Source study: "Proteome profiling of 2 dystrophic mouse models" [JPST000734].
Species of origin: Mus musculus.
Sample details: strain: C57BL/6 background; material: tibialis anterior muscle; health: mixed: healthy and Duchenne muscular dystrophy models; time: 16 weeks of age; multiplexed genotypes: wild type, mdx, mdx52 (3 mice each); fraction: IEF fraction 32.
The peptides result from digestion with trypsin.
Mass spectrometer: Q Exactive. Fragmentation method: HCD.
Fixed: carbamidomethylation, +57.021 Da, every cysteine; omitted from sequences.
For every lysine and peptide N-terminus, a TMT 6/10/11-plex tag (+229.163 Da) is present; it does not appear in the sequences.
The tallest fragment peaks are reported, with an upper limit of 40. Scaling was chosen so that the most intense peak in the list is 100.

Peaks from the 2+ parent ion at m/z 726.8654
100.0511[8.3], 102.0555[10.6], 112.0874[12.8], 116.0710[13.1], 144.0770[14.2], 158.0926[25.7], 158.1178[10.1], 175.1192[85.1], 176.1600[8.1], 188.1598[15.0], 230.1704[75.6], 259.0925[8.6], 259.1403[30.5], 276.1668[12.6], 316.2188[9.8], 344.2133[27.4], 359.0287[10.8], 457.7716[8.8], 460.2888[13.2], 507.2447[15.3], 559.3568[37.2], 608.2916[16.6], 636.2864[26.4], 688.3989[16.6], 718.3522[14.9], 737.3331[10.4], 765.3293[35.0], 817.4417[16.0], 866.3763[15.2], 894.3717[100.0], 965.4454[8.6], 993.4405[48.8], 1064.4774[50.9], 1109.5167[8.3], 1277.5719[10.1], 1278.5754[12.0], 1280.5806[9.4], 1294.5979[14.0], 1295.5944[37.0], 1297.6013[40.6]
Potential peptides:
  NM(diox)EEEVAITR | 90%
PTMs: dioxidation on M2; Elemental formula: C56[13C]4H102N15[15N]O23S; Share of listed intensity explained: 78%; Protein: 2-oxoglutarate dehydrogenase complex component E1 (Ogdh, Q60597); Species: Mus musculus; Precursor neutral mass: 1451.716 Da
Assignments: b5 894.3717 | y1 175.1192 | cleaved tag 230.1704 | b7 1064.4774 | b6 993.4405 | y5 559.3568 | b4 765.3293 | y2-17 259.1403 | b1 344.2133 | b3 636.2864 | y1-17 158.0926 | y6 688.3989 | a3 608.2916 | y7 817.4417 | b2 507.2447 | a5 866.3763 | precursor-17^2+ 718.3522 | y4 460.2888 | R-17 immonium 112.0874 | y2 276.1668 | E immonium 102.0555 | a4 737.3331 | a1 316.2188 | a6 965.4454 | internal EE 259.0925 | y9 1109.5167